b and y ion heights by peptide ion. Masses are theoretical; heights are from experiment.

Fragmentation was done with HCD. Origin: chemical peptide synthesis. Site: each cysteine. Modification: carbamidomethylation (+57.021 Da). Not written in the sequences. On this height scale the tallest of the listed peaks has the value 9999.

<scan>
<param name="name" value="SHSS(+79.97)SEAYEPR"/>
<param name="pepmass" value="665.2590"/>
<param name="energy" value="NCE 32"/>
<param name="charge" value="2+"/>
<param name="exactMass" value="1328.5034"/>
<mass>175.119 225.098 272.172 312.130 401.214 564.278 621.743 635.315 764.357 851.389 1018.388 1058.346 1105.420</mass>
<RelativeIntensity>2099 9999 3701 1100 700 1100 1200 1600 900 1700 700 600 1300</RelativeIntensity>
<label>"y1" "b2" "y2" "b3" "y3" "y4" "y10 2+" "y5" "y6" "y7" "y8" "b9" "y9"</label>
</scan>

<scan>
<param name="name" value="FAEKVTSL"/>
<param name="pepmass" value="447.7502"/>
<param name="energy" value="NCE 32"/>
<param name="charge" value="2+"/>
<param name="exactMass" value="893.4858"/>
<mass>132.102 219.113 219.134 320.182 348.155 419.250 476.250 547.345 575.319 676.388 747.425 763.398</mass>
<RelativeIntensity>9140 6450 6987 1183 2151 968 2043 4409 3440 9892 9999 1398</RelativeIntensity>
<label>"y1" "b2" "y2" "y3" "b3" "y4" "b4" "y5" "b5" "y6" "y7" "b7"</label>
</scan>

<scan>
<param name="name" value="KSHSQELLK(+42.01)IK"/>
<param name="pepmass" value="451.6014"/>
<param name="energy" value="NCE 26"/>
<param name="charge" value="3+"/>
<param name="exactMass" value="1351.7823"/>
<mass>147.113 220.616 260.197 272.197 284.646 328.739 349.167 353.193 405.709 430.302 462.251 500.806 543.386 547.304 568.284 569.335 603.846 612.851 656.471 697.326 785.513 810.410 913.572 923.495 1000.604 1093.600</mass>
<RelativeIntensity>1100 600 1800 700 900 700 3000 900 2700 5698 600 200 9999 800 500 300 1000 1500 4499 1600 2900 800 200 500 300 200</RelativeIntensity>
<label>"y1" "b4 2+" "y2" "y4 2+" "b5 2+" "y5 2+" "b6 2+" "b3" "b7 2+" "y3" "b8 2+" "y8 2+" "y4" "b9 2+" "b5" "y9 2+" "b10 2+" "y10 2+" "y5" "b6" "y6" "b7" "y7" "b8" "y8" "b9"</label>
</scan>

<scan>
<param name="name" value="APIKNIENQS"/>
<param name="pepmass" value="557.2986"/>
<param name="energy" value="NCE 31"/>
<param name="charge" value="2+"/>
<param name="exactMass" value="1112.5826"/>
<mass>106.050 169.097 234.108 282.181 348.151 383.727 410.276 440.748 473.254 504.777 521.780 524.319 637.403 766.446 832.416 880.489 945.500 1008.547</mass>
<RelativeIntensity>1100 7099 3701 2199 1700 1400 1800 5800 600 5097 2800 1800 5297 9999 2199 6401 2300 400</RelativeIntensity>
<label>"y1" "b2" "y2" "b3" "y3" "b7 2+" "b4" "b8 2+" "y8 2+" "b9 2+" "y9 2+" "b5" "b6" "b7" "y7" "b8" "y8" "b9"</label>
</scan>

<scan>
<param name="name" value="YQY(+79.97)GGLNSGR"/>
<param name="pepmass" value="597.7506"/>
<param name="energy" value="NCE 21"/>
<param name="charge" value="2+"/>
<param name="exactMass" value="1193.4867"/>
<mass>175.119 232.140 292.129 319.172 433.215 516.219 535.159 546.299 592.180 603.321 660.342 762.286 876.329 903.372 963.361</mass>
<RelativeIntensity>100 400 5400 700 800 2500 2300 300 500 700 2800 500 300 9999 100</RelativeIntensity>
<label>"y1" "y2" "b2" "y3" "y4" "y9 2+" "b3" "y5" "b4" "y6" "y7" "b6" "b7" "y8" "b8"</label>
</scan>

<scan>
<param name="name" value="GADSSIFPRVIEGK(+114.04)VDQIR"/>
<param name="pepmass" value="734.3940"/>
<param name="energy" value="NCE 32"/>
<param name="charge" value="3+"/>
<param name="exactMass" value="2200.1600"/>
<mass>129.066 175.119 244.093 288.203 331.125 416.262 418.157 436.751 465.262 531.289 630.357 713.910 762.436 835.970 872.495 892.513 929.516 931.463 936.029 979.545 1030.532 1037.058 1058.559 1143.616 1171.643 1270.711 1272.658</mass>
<RelativeIntensity>1999 1000 1700 200 600 2300 400 100 100 800 1200 400 6298 9999 200 5600 1300 100 5297 3899 200 2800 800 200 300 300 200</RelativeIntensity>
<label>"b2" "y1" "b3" "y2" "b4" "y3" "b5" "y6 2+" "y7 2+" "y4" "y5" "y11 2+" "y12 2+" "y13 2+" "y6" "y14 2+" "y7" "b9" "y15 2+" "y16 2+" "b10" "y17 2+" "y8" "b11" "y9" "y10" "b12"</label>
</scan>

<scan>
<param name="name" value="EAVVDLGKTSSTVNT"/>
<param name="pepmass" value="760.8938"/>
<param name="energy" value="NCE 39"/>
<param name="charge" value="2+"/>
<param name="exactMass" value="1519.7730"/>
<mass>120.066 201.087 234.108 300.155 399.224 514.251 627.335 894.453 913.499</mass>
<RelativeIntensity>700 9999 1300 3300 300 500 100 200 100</RelativeIntensity>
<label>"y1" "b2" "y2" "b3" "b4" "b5" "b6" "y9" "b9"</label>
</scan>

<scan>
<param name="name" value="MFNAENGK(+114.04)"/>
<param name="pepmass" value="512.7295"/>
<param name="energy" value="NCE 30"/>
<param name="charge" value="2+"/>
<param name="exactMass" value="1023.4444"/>
<mass>261.156 279.116 318.177 393.159 432.220 447.209 464.196 561.263 632.300 746.343 893.411</mass>
<RelativeIntensity>4299 7099 6498 3701 4199 1000 1300 2099 6699 9999 4699</RelativeIntensity>
<label>"y1" "b2" "y2" "b3" "y3" "y7 2+" "b4" "y4" "y5" "y6" "y7"</label>
</scan>

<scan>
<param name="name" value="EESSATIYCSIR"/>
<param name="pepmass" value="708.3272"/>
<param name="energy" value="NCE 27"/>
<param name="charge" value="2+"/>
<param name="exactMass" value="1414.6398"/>
<mass>175.119 259.092 288.203 346.124 375.235 406.210 433.157 456.734 504.194 535.266 579.285 605.241 698.329 718.325 811.413 912.461 983.498 1070.530 1157.562</mass>
<RelativeIntensity>800 1999 300 500 900 100 100 100 200 2400 100 300 9999 100 4299 7499 3100 2099 3501</RelativeIntensity>
<label>"y1" "b2" "y2" "b3" "y3" "y6 2+" "b4" "y7 2+" "b5" "y4" "y10 2+" "b6" "y5" "b7" "y6" "y7" "y8" "y9" "y10"</label>
</scan>

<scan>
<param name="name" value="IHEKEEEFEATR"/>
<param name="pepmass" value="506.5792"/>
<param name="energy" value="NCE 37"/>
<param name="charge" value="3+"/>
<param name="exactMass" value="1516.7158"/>
<mass>175.119 251.150 276.167 312.161 347.204 380.193 383.690 448.211 476.246 569.772 623.315 634.294 702.823 752.357 766.373 881.400 895.416 1010.443 1138.537 1267.580</mass>
<RelativeIntensity>3701 4799 1800 500 8798 2099 200 300 9999 700 8900 300 1200 3401 400 2500 500 3000 1700 900</RelativeIntensity>
<label>"y1" "b2" "y2" "y5 2+" "y3" "b3" "b6 2+" "b7 2+" "y4" "y9 2+" "y5" "y10 2+" "y11 2+" "y6" "b6" "y7" "b7" "y8" "y9" "y10"</label>
</scan>

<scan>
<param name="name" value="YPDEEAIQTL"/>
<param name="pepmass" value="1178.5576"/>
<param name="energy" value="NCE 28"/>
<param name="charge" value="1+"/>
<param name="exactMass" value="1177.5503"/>
<mass>505.193 634.235 705.273 818.357 918.441 946.415 1015.494 1047.463</mass>
<RelativeIntensity>1200 4599 9999 9599 900 4599 1000 1300</RelativeIntensity>
<label>"b4" "b5" "b6" "b7" "y8" "b8" "y9" "b9"</label>
</scan>

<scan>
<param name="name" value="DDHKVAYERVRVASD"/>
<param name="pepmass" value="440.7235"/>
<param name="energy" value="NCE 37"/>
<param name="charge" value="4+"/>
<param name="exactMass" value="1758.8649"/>
<mass>134.045 221.077 231.061 368.120 401.730 457.237 466.251 490.260 496.215 510.611 542.950 547.283 547.783 583.302 632.836 646.352 696.883</mass>
<RelativeIntensity>3401 1800 600 1200 1400 500 1700 1300 800 1100 500 400 5000 9999 5200 1200 3200</RelativeIntensity>
<label>"y1" "y2" "b2" "b3" "y7 2+" "b11 3+" "y8 2+" "b12 3+" "b4" "y13 3+" "b14 3+" "y5" "y9 2+" "y10 2+" "y11 2+" "y6" "y12 2+"</label>
</scan>

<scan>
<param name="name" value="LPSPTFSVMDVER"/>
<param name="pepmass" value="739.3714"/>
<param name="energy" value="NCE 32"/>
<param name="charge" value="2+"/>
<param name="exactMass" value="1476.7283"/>
<mass>175.119 211.144 298.176 304.162 403.230 518.257 590.787 634.303 649.297 682.829 730.377 748.366 835.398 982.466 1075.513 1083.514 1180.567 1267.599 1364.651</mass>
<RelativeIntensity>4299 4499 3200 700 3501 1400 8197 1600 4699 2300 900 2900 9198 7201 500 5200 9999 9599 1200</RelativeIntensity>
<label>"y1" "b2" "b3" "y2" "y3" "y4" "y10 2+" "y11 2+" "y5" "y12 2+" "b7" "y6" "y7" "y8" "b10" "y9" "y10" "y11" "y12"</label>
</scan>

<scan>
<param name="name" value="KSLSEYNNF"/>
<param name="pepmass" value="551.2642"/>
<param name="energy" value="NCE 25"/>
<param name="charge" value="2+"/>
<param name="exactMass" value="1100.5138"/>
<mass>166.086 216.134 280.129 329.218 354.682 394.172 411.703 416.250 468.725 545.293 557.235 686.278 708.356 773.310 822.399 936.442</mass>
<RelativeIntensity>8900 800 4099 4199 300 1200 1400 1899 4099 9501 1200 200 7499 500 8998 9999</RelativeIntensity>
<label>"y1" "b2" "y2" "b3" "b6 2+" "y3" "b7 2+" "b4" "b8 2+" "b5" "y4" "y5" "b6" "y6" "b7" "b8"</label>
</scan>